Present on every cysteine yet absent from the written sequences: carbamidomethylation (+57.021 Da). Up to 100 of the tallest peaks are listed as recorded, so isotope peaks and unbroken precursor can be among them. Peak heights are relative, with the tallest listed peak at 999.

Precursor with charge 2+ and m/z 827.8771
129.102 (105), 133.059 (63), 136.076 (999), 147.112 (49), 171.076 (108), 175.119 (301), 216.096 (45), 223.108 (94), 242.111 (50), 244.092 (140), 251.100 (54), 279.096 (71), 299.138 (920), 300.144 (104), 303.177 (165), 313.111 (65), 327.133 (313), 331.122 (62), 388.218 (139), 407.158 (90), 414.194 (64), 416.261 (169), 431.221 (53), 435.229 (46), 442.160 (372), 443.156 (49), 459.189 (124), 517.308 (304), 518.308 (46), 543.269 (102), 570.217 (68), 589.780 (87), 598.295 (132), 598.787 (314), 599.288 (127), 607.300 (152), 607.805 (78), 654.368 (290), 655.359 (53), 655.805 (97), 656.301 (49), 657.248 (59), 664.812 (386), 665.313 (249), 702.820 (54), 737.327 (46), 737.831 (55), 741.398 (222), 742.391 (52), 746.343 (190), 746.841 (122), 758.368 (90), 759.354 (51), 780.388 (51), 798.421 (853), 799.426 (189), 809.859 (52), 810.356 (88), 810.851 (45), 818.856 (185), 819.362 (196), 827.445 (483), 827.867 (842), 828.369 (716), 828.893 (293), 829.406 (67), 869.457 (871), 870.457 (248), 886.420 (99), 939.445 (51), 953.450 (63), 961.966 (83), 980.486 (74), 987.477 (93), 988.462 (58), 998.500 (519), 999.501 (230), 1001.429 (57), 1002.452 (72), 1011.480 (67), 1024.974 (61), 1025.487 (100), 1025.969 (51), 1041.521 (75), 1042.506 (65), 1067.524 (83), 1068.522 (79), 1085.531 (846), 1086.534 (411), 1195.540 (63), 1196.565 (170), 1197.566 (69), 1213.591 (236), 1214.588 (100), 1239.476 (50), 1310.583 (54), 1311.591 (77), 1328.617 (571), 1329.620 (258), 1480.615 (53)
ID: YYN[Deamidated]QSEAGSHTLQR (confidence 99%)
Chemical formula: C70H103N21O26
Cleavages seen: 13 of 13
Precursor neutral mass: 1653.740 Da
Residues whose order the peaks leave open: none
Explained peaks: 136.076 is immonium Y, 175.119 is y1, 216.096 is int QS, 244.092 is int N[Deamidated]Q, 251.100 is int YN[Deamidated]-CO, 279.096 is int YN[Deamidated], 299.138 is a2, 300.144 is a2+i, 303.177 is y2, 313.111 is int N[Deamidated]QS-H2O, 327.133 is b2, 331.122 is int N[Deamidated]QS, 407.158 is int YN[Deamidated]Q, 416.261 is y3, 435.229 is y8^2, 442.160 is b3, 517.308 is y4, 518.308 is y4+i, 543.269 is y10^2, 570.217 is b4, 598.295 is y11-H2O^2, 598.787 is y11-NH3^2, 599.288 is y11-NH3^2+i, 607.300 is y11^2, 607.805 is y11^2+i, 654.368 is y5, 655.805 is y12-H2O^2, 656.301 is y12-H2O^2+i, 657.248 is b5, 664.812 is y12^2, 665.313 is y12^2+i, 737.831 is y13-NH3^2, 741.398 is y6, 746.343 is y13^2, 746.841 is y13^2+i, 798.421 is y7, 799.426 is y7+i, 869.457 is y8, 870.457 is y8+i, 980.486 is y9-H2O, 998.500 is y9, 999.501 is y9+i, 1067.524 is y10-H2O, 1068.522 is y10-H2O+i, 1085.531 is y10, 1086.534 is y10+i, 1196.565 is y11-NH3, 1197.566 is y11-NH3+i, 1213.591 is y11, 1214.588 is y11+i, 1311.591 is y12-NH3, 1328.617 is y12, 1329.620 is y12+i

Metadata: Source organism: Homo sapiens. Conditions of this sample: material: lung tissue; clinical group: adjacent non-malignant lung tissue; method: nanoLC-MS/MS, Q Exactive Plus, data-dependent, label-free. Fragmentation was carried out by HCD.